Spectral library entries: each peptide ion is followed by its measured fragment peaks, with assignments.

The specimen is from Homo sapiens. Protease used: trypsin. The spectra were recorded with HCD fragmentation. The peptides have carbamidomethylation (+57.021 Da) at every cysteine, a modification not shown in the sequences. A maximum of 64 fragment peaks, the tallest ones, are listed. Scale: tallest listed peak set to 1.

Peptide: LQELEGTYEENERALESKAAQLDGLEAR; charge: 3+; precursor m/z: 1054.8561
225.123/0.173 = b2-NH3
242.150/0.742 = b2
246.156/0.187 = y2
258.108/0.133 = int QE
268.128/0.104
284.160/0.124
354.165/0.121 = b3-NH3
371.193/0.681 = b3
372.189/0.100
484.279/0.153 = b4
545.305/0.533 = y5
570.292/0.099
613.315/0.101 = b5
660.330/0.149 = y6
725.396/0.174
773.418/0.138 = y7
853.460/0.186
901.482/0.167 = y8
910.474/0.116
924.485/0.129
931.457/0.137 = y25^3+
952.473/0.210
953.456/0.113
968.465/0.148
972.512/0.306 = y9
973.503/0.139
974.480/0.175 = y26^3+
986.503/0.102
998.572/0.148
1011.487/0.207
1017.492/0.179
1043.168/0.143
1043.525/0.562
1043.836/0.111
1044.543/0.184
1048.842/0.100 = parent-H2O^3+
1049.189/0.343 = parent-NH3^3+
1050.538/0.138 = y19^2+
1087.539/0.126
1096.018/0.105 = b19^2+
1115.064/0.163 = y20^2+
1193.636/0.215
1195.601/0.099
1196.601/0.311 = y21^2+
1207.586/0.095
1208.114/0.106
1208.597/0.111
1247.125/0.198 = y22^2+
1258.686/0.121 = y12
1267.124/0.116 = y23-NH3^2+
1267.603/0.106
1275.633/1.000 = y23^2+
1309.629/0.107 = b23^2+
1331.649/0.191 = y24-NH3^2+
1332.132/0.108
1340.156/0.580 = y24^2+
1396.693/0.398 = y25^2+
1452.214/0.153 = y26-H2O^2+
1452.705/0.310 = y26-NH3^2+
1459.693/0.109
1461.199/0.741 = y26^2+
1507.728/0.118
1513.748/0.164
1904.843/0.098
Confidence in the match: near certain, 99%

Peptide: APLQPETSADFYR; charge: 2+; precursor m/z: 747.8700
111.081/0.010
115.221/0.010
121.102/0.032
123.118/0.024
125.097/0.012
125.133/0.023
133.086/0.026
133.102/0.013
135.118/0.041
139.149/0.012
141.103/0.103 = a2
149.133/0.016
155.938/0.011
169.099/0.196 = b2
173.133/0.016
175.121/0.016 = y1
183.150/0.065 = int PL-CO
197.080/0.020
211.146/0.038 = int PL
215.901/0.016
233.226/0.018
237.223/0.018
240.837/0.014
242.152/0.035 = int LQ
250.255/0.021
255.233/0.100
256.128/0.015
263.237/0.015
264.172/0.096 = b3-H2O
264.270/0.040
280.130/0.027
282.183/0.100 = b3
283.263/0.120
299.210/0.131
301.143/0.017
313.277/0.021
329.326/0.026
339.206/0.237 = int PLQ
382.249/0.025 = a4
406.335/0.030
410.243/0.270 = b4
469.331/0.066
473.768/0.022
477.323/0.018
485.253/0.112 = y3
491.339/0.079
493.428/0.092
521.457/0.027
543.251/0.039 = y9^2+
592.265/0.019
598.276/0.088 = y10-H2O^2+
600.282/0.028 = y4
671.320/0.023 = y5
712.343/0.027 = y12^2+
743.376/0.022
758.352/0.031 = y6
859.395/0.075 = y7
988.431/0.034 = y8
1067.484/0.025 = y9-H2O
1085.498/1.000 = y9
1196.534/0.040 = y10-NH3
1209.000/0.022
1213.561/0.064 = y10
1326.629/0.066 = y11
Confidence in the match: near certain, 99%

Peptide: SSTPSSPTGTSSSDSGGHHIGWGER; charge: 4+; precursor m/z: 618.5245
110.072/0.364 = Imm-H
129.066/0.197
129.102/0.184
130.087/0.154
136.076/0.572
147.075/0.272 = a2
147.113/0.150
157.061/0.394 = b2-H2O
171.113/0.149 = int IG
175.072/0.362 = b2
175.119/0.665 = y1
185.092/0.196 = int PS
186.124/0.182
199.180/1.000
214.120/0.377
227.176/0.423
249.161/0.669
254.114/0.181
258.108/0.700 = b3-H2O
277.154/0.332
288.204/0.216
313.186/0.145
361.181/0.135 = y3
460.206/0.165 = b5
492.254/0.163
512.227/0.145
526.257/0.143
529.231/0.137 = b6-H2O
553.272/0.453 = y10^2+
557.247/0.142 = y16^3+
560.301/0.212
586.271/0.178 = y5-H2O
596.785/0.942 = y11^2+
604.284/0.858 = y5
609.282/0.165
609.792/0.139
610.791/0.385
642.293/0.144
642.624/0.389
645.790/0.135 = y12-NH3^2+
653.948/0.147
654.293/0.551 = y12^2+
659.303/0.149
671.299/0.129 = y20^3+
697.811/0.703 = y13^2+
717.366/0.359 = y6
726.997/0.154
732.662/0.651 = y22^3+
741.330/0.911 = y14^2+
766.346/0.384 = y23^3+
775.363/0.874
784.847/0.887 = y15^2+
854.416/0.388 = y7
863.878/0.579 = y17^2+
880.399/0.130
914.407/0.358 = y18^2+
914.892/0.137
962.930/0.207 = b21^2+
963.421/0.402
1009.446/0.466
1010.426/0.205
1011.415/0.170
1049.955/0.404 = y21^2+
2123.956/0.129
Confidence in the match: near certain, 99%

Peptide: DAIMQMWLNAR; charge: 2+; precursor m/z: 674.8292
129.428/0.026
139.122/0.026
141.657/0.031
146.398/0.031
147.130/0.028
148.735/0.027
149.074/0.044
159.077/0.178 = a2
159.091/0.035 = Imm-W
169.133/0.042
174.079/0.036
175.120/0.099 = y1
187.058/0.037
187.071/0.401 = b2
217.135/0.054
229.098/0.035
230.001/0.038
246.156/0.079 = y2
260.107/0.299 = int MQ
272.161/0.095 = a3
272.414/0.049
284.009/0.040
297.561/0.043
300.155/0.716 = b3
313.024/0.037
341.872/0.038
343.174/0.042 = y3-NH3
360.199/0.284 = y3
391.147/0.067 = int MQM
431.198/0.063 = b4
473.288/0.320 = y4
543.639/0.051
577.239/0.057
659.364/0.764 = y5
790.403/0.863 = y6
901.440/0.269 = y7-NH3
918.458/0.919 = y7
920.480/0.058
1032.475/0.069 = y8-NH3
1049.505/1.000 = y8
1089.518/0.047
1126.109/0.053
Confidence in the match: near certain, 99%

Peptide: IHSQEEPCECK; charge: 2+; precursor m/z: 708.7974
110.072/0.190 = Imm-H
127.130/0.019
129.103/0.080 = y1-H2O
143.753/0.021
147.113/0.095 = y1
149.143/0.025
166.061/0.460
175.120/0.039
202.541/0.023
223.155/0.210 = a2
225.099/0.032 = int HS
234.123/0.236
237.133/0.030
244.168/0.021
251.150/1.000 = b2
267.207/0.019
299.236/0.020
307.144/0.183 = y2
320.174/0.098 = b3-H2O
338.182/0.152 = b3
387.132/0.056 = int EPC
401.240/0.024
436.189/0.029 = y3
489.453/0.022
530.743/0.030
595.280/0.031 = b5
601.286/0.032
612.297/0.025
627.331/0.035
635.244/0.028
643.255/0.147 = y10-H2O^2+
643.355/0.093
643.758/0.206 = y10-H2O^2+ isotope
644.357/0.503
650.376/0.207
652.255/0.578 = y10^2+
675.833/0.224
691.295/0.121
692.309/0.030
693.270/0.405 = y5
693.661/0.040
694.001/0.047
699.320/0.033
699.793/0.374 = parent-H2O^2+
724.327/0.179 = b6
822.313/0.091 = y6
823.336/0.032
951.360/0.115 = y7
1062.386/0.072 = y8-NH3
1079.412/0.099 = y8
1111.475/0.035
1148.439/0.082 = y9-H2O
1149.423/0.033 = y9-NH3
1166.444/0.935 = y9
Confidence in the match: near certain, 99%